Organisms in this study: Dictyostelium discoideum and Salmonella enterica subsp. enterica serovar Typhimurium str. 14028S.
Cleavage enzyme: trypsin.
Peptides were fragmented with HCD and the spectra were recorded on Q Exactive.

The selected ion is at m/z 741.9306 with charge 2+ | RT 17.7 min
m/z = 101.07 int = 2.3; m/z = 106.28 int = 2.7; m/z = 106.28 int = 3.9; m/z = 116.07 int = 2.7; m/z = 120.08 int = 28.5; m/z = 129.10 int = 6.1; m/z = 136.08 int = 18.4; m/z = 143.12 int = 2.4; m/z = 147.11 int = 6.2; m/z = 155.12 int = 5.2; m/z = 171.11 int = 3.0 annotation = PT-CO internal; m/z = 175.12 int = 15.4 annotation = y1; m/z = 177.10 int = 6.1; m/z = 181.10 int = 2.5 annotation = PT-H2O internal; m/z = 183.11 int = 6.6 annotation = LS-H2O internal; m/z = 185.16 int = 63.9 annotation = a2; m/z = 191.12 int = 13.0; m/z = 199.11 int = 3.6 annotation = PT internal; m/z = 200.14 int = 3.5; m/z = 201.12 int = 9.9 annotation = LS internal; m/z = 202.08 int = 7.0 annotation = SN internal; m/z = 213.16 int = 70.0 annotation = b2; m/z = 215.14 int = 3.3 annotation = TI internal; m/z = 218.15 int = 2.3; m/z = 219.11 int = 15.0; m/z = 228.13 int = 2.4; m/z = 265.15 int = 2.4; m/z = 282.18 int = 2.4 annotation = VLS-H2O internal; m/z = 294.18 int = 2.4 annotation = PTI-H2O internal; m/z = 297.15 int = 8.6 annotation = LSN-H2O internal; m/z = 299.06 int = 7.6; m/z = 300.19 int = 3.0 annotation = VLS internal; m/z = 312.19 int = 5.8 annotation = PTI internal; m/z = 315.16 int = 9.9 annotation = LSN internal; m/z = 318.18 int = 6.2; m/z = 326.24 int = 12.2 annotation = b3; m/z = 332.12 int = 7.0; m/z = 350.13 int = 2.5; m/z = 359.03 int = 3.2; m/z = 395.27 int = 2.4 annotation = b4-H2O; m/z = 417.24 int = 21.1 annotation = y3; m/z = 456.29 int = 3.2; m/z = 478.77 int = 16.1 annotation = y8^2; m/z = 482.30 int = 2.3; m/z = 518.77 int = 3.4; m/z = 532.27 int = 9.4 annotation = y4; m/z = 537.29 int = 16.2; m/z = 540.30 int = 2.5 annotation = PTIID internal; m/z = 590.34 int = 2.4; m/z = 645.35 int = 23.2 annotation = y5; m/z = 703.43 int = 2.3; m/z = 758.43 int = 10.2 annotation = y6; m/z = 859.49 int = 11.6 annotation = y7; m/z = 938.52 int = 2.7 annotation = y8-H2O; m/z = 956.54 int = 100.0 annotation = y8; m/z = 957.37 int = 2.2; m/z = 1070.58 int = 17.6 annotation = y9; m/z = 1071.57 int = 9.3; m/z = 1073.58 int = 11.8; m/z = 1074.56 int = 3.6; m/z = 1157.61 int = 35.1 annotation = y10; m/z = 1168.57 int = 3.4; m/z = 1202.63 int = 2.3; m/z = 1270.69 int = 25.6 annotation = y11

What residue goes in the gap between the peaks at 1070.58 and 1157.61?
The spacing comes out at 87.03. That corresponds to serine (S), residue mass 87.03.

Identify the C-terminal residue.
Arginine [R].

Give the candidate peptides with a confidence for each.
LVLSNPTIIDLER
Match probability: 0.99

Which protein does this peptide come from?
Probable quinone oxidoreductase (DDB_G0271884, Q869N7, Dictyostelium discoideum), residues 295 to 307.